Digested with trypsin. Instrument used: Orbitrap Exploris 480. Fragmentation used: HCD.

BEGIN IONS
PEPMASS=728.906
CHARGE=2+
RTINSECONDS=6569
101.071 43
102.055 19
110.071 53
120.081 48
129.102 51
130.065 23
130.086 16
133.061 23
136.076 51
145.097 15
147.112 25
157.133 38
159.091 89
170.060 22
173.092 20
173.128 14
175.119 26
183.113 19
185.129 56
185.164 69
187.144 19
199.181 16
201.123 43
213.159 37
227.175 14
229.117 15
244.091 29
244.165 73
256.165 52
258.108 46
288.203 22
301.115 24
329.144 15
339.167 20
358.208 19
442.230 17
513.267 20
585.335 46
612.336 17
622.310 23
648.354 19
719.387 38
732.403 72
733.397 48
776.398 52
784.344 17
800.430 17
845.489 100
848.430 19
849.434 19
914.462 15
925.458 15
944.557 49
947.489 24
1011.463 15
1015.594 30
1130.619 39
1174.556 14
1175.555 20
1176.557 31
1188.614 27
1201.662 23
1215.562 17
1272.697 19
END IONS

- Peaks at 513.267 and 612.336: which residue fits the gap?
  The step is 99.069; valine (V) has residue mass 99.068 and matches it.

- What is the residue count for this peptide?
  Residues: 16.

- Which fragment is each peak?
  m/z 120.081: Imm-F
m/z 129.102: y1-H2O
m/z 130.086: y1-NH3
m/z 147.112: y1
m/z 157.133: a2
m/z 185.129: b2
m/z 244.165: y2
m/z 256.165: b3
m/z 258.108: int AAD
m/z 329.144: int AADA
m/z 358.208: y4
m/z 442.230: b5
m/z 513.267: b6
m/z 585.335: y7
m/z 612.336: b7
m/z 732.403: y8
m/z 845.489: y9
m/z 944.557: y10
m/z 1015.594: y11
m/z 1130.619: y12
m/z 1201.662: y13
m/z 1272.697: y14

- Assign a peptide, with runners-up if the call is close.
  ALAADAVLFGAVGGPK
Match confidence: probable

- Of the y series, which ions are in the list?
  y1, y2, y4, y7, y8, y9, y10, y11, y12, y13 and y14.

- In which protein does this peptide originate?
  3-isopropylmalate dehydrogenase (leuB, Q1MA50, Rhizobium johnstonii), residues 64 to 79; the same sequence is also encoded elsewhere (other genes: 1).

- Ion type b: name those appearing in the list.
  b2, b3, b5, b6 and b7.

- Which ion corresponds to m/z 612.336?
  m/z 612.336 corresponds to b7, i.e. the first 7 residues (ALAADAV), charge 1+.